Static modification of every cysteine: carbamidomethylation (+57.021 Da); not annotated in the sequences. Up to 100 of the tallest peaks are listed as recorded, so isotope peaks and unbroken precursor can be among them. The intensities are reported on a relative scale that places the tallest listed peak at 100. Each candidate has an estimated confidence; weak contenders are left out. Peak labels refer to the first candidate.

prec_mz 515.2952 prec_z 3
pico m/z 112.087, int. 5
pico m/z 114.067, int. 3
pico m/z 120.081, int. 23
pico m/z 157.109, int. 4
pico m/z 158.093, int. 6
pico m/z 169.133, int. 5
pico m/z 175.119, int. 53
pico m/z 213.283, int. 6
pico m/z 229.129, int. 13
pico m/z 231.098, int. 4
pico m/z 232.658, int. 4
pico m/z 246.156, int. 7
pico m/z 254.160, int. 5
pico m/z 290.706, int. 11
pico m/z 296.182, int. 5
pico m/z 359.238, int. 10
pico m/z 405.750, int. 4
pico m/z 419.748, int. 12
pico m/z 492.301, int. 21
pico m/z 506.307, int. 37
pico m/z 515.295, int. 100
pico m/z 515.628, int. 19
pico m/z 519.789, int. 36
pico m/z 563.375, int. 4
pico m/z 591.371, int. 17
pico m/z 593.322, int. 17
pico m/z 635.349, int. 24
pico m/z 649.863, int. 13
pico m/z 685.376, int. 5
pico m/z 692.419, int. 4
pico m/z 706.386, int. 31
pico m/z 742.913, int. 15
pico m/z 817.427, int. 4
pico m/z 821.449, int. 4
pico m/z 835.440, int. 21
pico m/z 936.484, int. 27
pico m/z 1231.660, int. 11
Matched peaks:
ion	m/z
immonium R-NH3	112.087
immonium F	120.081
b2^2+	157.109
y1-NH3	158.093
y1	175.119
y2-NH3	229.129
internal-TE	231.098
y2	246.156
internal-RP	254.160
b2-NH3	296.182
y3	359.238
b7^2+	419.748
b4-NH3	492.301
y4	506.307
precursor^3+	515.295
precursor^3+ 13C	515.628
b9^2+	519.789
b5-NH3	591.371
b10^2+	593.322
y5	635.349
b11^2+	649.863
b12^2+	685.376
b6-NH3	692.419
y6	706.386
y7-H2O	817.427
b7-NH3	821.449
y7	835.440
y8	936.484
y11	1231.660
Peptide call: RRPVVTEAEFLAR
ID confidence: 0.99
Alternatives: n/a
PTMs: none
Calculated mass: 1542.8631 Da
Intensity explained: 91%
Bonds covered: 9 of 12
Residues whose order the peaks leave open: P3-V5

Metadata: Derived from Microbacterium sp. Sample details: strain: Viu2A. Enzymatic digestion was performed using trypsin. What were the spectra measured on? Q Exactive HF.